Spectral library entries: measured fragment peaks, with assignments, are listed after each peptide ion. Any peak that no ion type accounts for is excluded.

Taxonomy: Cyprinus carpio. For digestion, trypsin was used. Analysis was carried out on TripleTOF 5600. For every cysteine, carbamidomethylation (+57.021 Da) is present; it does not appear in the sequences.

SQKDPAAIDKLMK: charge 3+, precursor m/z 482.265
(129.101 58) = y1-H2O
(130.086 10) = y1-NH3
(147.111 12) = y1
(199.074 7) = b2-NH3
(216.097 22) = b2
(314.159 14) = b6²⁺
(357.211 22) = int(IDK)
(374.226 12) = y6²⁺
(391.236 24) = y3
(459.223 71) = b4
(468.243 12) = int(PAAID)
(493.787 37) = y9²⁺
(519.337 39) = y4
(609.292 15) = b6-H2O
(615.355 34) = y11²⁺
(627.316 44) = b6
(634.357 100) = y5
(698.350 59) = b7
(729.446 7) = y6-H2O
(747.443 63) = y6
(818.479 98) = y7
(889.524 22) = y8
(986.581 48) = y9
Confidence in the match: 99%

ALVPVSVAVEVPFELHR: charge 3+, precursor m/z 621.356
(157.131 16) = a2
(175.119 6) = y1
(185.129 6) = b2
(284.163 6) = int(PVS)
(357.215 6) = int(VSVA)
(383.229 6) = int(VPVS)
(425.269 8) = y3
(454.264 10) = int(PVSVA)
(554.303 12) = y4
(701.375 16) = y5
(781.396 8) = y6-NH3
(798.424 100) = y6
(897.490 6) = y7
(1009.512 6) = y8-NH3
(1026.544 49) = y8
(1125.608 26) = y9
(1196.633 28) = y10
(1295.721 8) = y11
(1382.747 15) = y12
Confidence in the match: 99%

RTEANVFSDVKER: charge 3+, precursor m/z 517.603
(120.082 35) = immonium F
(175.120 12) = y1
(266.165 9) = y4²⁺
(304.162 13) = y2
(387.204 20) = b3
(432.255 29) = y3
(440.736 9) = y7²⁺
(458.245 23) = b4
(531.328 28) = y4
(572.276 100) = b5
(646.349 20) = y5
(671.347 74) = b6
(715.377 7) = y6-H2O
(716.360 7) = y6-NH3
(733.380 86) = y6
(818.423 11) = b7
(880.453 39) = y7
(1020.478 18) = b9
(1550.793 42) = p
Confidence in the match: 99%